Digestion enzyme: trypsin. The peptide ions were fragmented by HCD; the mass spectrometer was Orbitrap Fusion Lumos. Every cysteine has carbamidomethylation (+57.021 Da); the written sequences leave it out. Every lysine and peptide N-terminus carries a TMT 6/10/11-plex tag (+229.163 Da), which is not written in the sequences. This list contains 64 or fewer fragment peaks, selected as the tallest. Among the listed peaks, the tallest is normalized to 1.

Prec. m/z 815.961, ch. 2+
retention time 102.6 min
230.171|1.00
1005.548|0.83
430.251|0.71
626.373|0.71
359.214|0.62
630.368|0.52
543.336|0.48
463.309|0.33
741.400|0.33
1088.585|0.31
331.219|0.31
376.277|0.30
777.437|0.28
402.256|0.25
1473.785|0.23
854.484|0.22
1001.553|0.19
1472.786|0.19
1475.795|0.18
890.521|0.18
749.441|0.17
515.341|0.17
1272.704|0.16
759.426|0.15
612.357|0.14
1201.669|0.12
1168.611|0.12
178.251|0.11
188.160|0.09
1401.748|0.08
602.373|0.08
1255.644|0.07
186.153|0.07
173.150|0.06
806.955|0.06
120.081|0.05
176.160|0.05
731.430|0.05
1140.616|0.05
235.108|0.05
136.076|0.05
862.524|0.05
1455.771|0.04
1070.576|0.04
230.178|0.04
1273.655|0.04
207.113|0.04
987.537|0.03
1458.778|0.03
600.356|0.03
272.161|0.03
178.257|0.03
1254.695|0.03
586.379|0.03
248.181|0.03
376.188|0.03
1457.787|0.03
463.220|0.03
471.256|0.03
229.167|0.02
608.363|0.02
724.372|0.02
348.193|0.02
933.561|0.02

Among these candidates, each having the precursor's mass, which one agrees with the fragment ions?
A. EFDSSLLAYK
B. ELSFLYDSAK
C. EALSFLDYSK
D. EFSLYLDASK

Result: C, EALSFLDYSK. How many b and y ions match? 4 for A, 4 for B, 18 for C and 6 for D.

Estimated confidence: 0.99
Peaks accounted for:
ion	m/z
Imm-F	120.081
Imm-Y	136.076
int(SF-CO)	207.113
cleaved tag	230.171
int(SF)	235.108
int(ALS)	272.161
a1+	331.219
int(LSF)	348.193
b1+	359.214
int(FLD)	376.188
y1+	376.277
a2+	402.256
b2+	430.251
int(SFLD)	463.220
y2+	463.309
a3+	515.341
b3+	543.336
a4+	602.373
y3-H2O+	608.363
b4-H2O+	612.357
y3+	626.373
b4+	630.368
y4-NH3+	724.372
y4+	741.400
a5+	749.441
b5-H2O+	759.426
b5+	777.437
p-H2O++	806.955
y5+	854.484
a6+	862.524
b6+	890.521
b7-H2O+	987.537
y6+	1001.553
b7+	1005.548
y7-H2O+	1070.576
y7+	1088.585
a8+	1140.616
b8+	1168.611
y8+	1201.669
y9-H2O+	1254.695
b9+	1255.644
y9+	1272.704